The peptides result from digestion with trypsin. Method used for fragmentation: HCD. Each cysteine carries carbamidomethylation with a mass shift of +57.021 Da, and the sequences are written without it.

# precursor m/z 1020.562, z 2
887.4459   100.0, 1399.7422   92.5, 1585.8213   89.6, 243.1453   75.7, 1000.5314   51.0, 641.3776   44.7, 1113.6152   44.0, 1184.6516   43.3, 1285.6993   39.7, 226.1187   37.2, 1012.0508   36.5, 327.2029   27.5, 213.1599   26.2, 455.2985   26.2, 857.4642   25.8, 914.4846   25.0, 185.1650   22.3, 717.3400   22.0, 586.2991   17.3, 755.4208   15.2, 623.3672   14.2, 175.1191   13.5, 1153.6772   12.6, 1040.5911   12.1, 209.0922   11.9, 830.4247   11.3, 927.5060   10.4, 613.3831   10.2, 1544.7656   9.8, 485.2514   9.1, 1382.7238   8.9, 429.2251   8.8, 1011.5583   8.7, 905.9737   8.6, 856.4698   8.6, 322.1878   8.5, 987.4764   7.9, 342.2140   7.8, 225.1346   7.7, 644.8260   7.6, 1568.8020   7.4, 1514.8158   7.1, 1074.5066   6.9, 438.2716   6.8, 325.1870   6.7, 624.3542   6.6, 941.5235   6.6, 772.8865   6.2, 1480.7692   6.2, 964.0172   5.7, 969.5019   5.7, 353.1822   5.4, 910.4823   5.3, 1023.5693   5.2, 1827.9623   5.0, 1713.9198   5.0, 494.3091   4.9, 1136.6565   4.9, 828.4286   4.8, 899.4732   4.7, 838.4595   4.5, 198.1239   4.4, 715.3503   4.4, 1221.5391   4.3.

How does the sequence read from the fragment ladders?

Neutral precursor mass: 2039.109 Da, from m/z 1020.562 at charge 2+.

y fragments, read from the C-terminus, starting with one water and one proton (19.018):
y1 175.1191: +156.1013 = R
y2 322.1878: +147.0687 = F
y3 485.2514: +163.0636 = Y
y4 586.2991: +101.0477 = T
y5 717.3400: +131.0409 = M
y6 830.4247: +113.0847 = L/I
y7 887.4459: +57.0212 = G
y8 1000.5314: +113.0855 = L/I
y9 1113.6152: +113.0838 = L/I
y10 1184.6516: +71.0364 = A
y11 1285.6993: +101.0477 = T
y12 1399.7422: +114.0429 = N
y13 1585.8213: +186.0791 = W
y14 1713.9198: +128.0985 = K
y15 1827.9623: +114.0425 = N
Remaining mass between the last y ion and MH+: 212.15 = a gap consistent with L/I + V

b fragments, read from the N-terminus, starting with one proton (1.007):
b2 213.1599: +212.1526 = a gap consistent with L/I + V
b3 327.2029: +114.0430 = N
b4 455.2985: +128.0956 = K
b5 641.3776: +186.0791 = W
b6 755.4208: +114.0432 = N
b7 856.4698: +101.0490 = T
b8 927.5060: +71.0362 = A
b9 1040.5911: +113.0851 = L/I
b10 1153.6772: +113.0861 = L/I

That gives [212.1526 Da]NKWNTALLGLMTYFR; these steps do not settle the rest. Read L as L or I.

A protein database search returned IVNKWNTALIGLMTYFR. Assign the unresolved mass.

The gap of 212.1526 is IV, calculated 212.152.
Total: 2039.103 Da calculated, 2039.109 Da from the precursor.

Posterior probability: 99%
Annotated peaks: [(175.1191, "y1"), (185.1650, "a2"), (213.1599, "b2"), (243.1453, "internal NK"), (322.1878, "y2"), (327.2029, "b3"), (342.2140, "internal VNK"), (429.2251, "internal NKW"), (438.2716, "b4-NH3"), (455.2985, "b4"), (485.2514, "y3"), (586.2991, "y4"), (613.3831, "a5"), (623.3672, "b5-H2O"), (624.3542, "b5-NH3"), (641.3776, "b5"), (717.3400, "y5"), (755.4208, "b6"), (830.4247, "y6"), (838.4595, "b7-H2O"), (856.4698, "b7"), (857.4642, "y14^2+"), (887.4459, "y7"), (905.9737, "y15-NH3^2+"), (910.4823, "b8-NH3"), (914.4846, "y15^2+"), (927.5060, "b8"), (964.0172, "y16^2+"), (1000.5314, "y8"), (1011.5583, "p-H2O^2+"), (1012.0508, "p-NH3^2+"), (1023.5693, "b9-NH3"), (1040.5911, "b9"), (1113.6152, "y9"), (1136.6565, "b10-NH3"), (1153.6772, "b10"), (1184.6516, "y10"), (1285.6993, "y11"), (1382.7238, "y12-NH3"), (1399.7422, "y12"), (1568.8020, "y13-NH3"), (1585.8213, "y13"), (1713.9198, "y14"), (1827.9623, "y15")]